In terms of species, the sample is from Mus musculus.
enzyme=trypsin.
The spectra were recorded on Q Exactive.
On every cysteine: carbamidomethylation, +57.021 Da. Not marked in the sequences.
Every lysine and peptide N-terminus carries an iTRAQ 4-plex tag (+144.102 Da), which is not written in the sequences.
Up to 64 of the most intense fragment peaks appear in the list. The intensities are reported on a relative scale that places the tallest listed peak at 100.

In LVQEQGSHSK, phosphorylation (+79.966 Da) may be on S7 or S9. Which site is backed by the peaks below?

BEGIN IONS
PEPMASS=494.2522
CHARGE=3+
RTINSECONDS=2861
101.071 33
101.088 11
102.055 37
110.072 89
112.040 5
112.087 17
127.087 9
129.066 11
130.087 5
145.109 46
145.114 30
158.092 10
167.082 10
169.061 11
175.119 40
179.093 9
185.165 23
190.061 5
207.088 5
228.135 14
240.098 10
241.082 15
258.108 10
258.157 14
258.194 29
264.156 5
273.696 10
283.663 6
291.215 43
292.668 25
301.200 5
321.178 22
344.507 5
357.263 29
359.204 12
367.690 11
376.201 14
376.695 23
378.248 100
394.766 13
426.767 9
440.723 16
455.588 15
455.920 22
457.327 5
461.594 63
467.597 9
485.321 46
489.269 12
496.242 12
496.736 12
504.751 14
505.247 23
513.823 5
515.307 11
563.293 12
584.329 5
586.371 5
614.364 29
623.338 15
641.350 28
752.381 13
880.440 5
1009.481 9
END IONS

The signal assigned to y3^2 at 258.157, y2 at 378.248 and y3 at 515.307 is compatible with S7 and not with S9. S7 is the site: LVQEQGS[+79.9663]HSK.

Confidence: very strong
Peak assignments:
imm(Q): 101.071
imm(E): 102.055
imm(H): 110.072
intact tag: 145.109
internal-VQ: 228.135
internal-QE-18: 240.098
internal-QE: 258.108
y3^2: 258.157
b1: 258.194
y1: 291.215
y4-98^2: 292.668
y5-98^2: 321.178
b2: 357.263
y2: 378.248
a3: 457.327
prec-98^3: 461.594
b3: 485.321
y3: 515.307
y9-98^2: 563.293
y4-98: 584.329
a4: 586.371
b4: 614.364
y5-98: 641.350